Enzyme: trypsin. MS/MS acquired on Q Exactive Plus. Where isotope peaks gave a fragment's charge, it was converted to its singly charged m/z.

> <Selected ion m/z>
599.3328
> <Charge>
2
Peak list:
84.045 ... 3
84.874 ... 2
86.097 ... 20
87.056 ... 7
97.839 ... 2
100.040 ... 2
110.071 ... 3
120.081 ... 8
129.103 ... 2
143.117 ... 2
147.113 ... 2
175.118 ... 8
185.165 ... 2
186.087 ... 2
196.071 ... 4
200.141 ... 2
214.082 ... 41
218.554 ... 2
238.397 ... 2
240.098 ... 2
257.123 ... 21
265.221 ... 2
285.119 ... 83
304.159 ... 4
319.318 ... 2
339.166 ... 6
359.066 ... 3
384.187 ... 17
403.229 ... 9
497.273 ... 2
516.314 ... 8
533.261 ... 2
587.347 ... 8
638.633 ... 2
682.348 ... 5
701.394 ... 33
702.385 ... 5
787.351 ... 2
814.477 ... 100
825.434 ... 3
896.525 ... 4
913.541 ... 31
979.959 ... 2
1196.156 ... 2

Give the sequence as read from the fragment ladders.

The precursor appears at m/z 599.3328 with charge 2+; its neutral mass is 1196.651 Da.

y-ion ladder, read starting at the C-terminus, from H2O plus a proton (19.018):
y1 175.118: +156.100 = R
y2 304.159: +129.041 = E
y3 403.229: +99.070 = V
y4 516.314: +113.085 = L/I
y5 587.347: +71.033 = A
y6 701.394: +114.047 = N
y7 814.477: +113.083 = L/I
y8 913.541: +99.064 = V
From the final y ion to the whole peptide (MH+): 284.12 = a gap consistent with F + H

b ions: N-terminus first, starting mass one proton (1.007):
b1 100.040: +99.033 = A with the terminal +27.99
b2 214.082: +114.042 = N
b3 285.119: +71.037 = A
b4 384.187: +99.068 = V
b5 497.273: +113.086 = L/I
b7 682.348: +185.075 = a gap consistent with A + N, or G + Q

Spectrum assigned to (+27.99)-ANAVLNALVER (calc. 1196.651 Da). Caveat: nothing in these steps tells L from I.

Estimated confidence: fairly confident
Explained peaks: y1 (175.118), y2 (304.159), y3 (403.229), y4 (516.314), y5 (587.347), y6 (701.394), y7 (814.477), y8 (913.541), b1 (100.040), b2 (214.082), b3 (285.119), b4 (384.187), b5 (497.273), b7 (682.348), y8-NH3 (896.525), b2-H2O (196.071), a2 (186.087), a3 (257.123), Imm-E-H2O (84.045), Imm-L/I (86.097), Imm-N (87.056)